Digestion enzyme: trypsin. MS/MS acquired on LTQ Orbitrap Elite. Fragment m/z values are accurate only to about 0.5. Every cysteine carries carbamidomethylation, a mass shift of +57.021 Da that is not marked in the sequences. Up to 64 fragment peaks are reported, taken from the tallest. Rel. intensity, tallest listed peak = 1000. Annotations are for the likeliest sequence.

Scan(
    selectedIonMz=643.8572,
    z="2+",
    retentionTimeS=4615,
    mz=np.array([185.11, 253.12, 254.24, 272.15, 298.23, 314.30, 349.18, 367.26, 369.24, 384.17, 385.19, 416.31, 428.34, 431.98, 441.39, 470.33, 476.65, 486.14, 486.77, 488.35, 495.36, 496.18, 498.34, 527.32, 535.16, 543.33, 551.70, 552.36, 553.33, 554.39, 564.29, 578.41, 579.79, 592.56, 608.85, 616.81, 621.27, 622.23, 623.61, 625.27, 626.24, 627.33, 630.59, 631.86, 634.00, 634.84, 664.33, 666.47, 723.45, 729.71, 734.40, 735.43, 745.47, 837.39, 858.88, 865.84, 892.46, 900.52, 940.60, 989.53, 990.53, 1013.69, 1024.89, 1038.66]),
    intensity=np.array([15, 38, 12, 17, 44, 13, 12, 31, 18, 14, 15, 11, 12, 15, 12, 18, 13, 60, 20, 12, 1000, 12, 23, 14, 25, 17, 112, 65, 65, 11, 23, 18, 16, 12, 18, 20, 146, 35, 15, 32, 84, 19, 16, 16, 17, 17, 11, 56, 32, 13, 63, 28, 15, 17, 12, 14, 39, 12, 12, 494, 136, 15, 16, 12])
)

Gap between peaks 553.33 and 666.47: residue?
Gap: 113.14 | Match: leucine or isoleucine (L/I) | Residue mass: 113.08

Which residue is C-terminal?
R (arginine).

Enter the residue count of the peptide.
Length: 13 residues.

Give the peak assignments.
564.29,y5
621.27,y6
734.40,y7
892.46,y9
989.53,y10
495.36,y10²⁺
551.70,y11²⁺
298.23,b3
553.33,b6
666.47,b7
723.45,b8
367.26,a4
554.39,b6 13C
622.23,y6 13C
735.43,y7 13C
990.53,y10 13C

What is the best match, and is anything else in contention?
ALIPSALGTNSSR (firm)

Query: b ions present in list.
b3, b6, b7 and b8.